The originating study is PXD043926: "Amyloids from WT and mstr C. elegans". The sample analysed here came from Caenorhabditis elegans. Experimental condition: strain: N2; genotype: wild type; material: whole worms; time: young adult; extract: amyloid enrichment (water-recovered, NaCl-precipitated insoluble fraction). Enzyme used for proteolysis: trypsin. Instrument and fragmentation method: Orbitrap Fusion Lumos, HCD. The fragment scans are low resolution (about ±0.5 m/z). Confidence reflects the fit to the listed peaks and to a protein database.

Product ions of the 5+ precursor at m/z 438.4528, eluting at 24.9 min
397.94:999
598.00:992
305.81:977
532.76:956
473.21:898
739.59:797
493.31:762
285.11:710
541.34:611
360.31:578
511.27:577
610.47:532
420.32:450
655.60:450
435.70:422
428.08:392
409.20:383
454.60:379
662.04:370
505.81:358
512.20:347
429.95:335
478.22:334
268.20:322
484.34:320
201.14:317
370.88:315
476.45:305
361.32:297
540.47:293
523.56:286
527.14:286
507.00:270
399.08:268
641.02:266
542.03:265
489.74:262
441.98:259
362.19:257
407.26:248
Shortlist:
1. FHINLLKKN[+0.9840]GDIALHLNAR - 0.85
Modifications: deamidation on N9; Formula: C99H162N30O26; Theoretical neutral mass: 2187.2277 Da; Matched intensity: 29%; From protein: 32 kDa GBP (lec-2, Q20684); Protein positions: 1145-1163; Organism: Caenorhabditis elegans; Precursor neutral mass: 2187.228 Da; Residues whose order the peaks leave open: F1-H2, I3-K7, G10-D11, I12-L14, N17-R19
Peak annotations: 360.31: y3 +NAR, 473.21: y4 +L, 540.47: y10^2, 598.00: y11^2 +N[+0.9840], 662.04: y12^2 +K, 441.98: y12^3, 285.11: b2 +FH, 428.08: b11^3, 527.14: b14^3 +IAL, 610.47: y5 or b16^3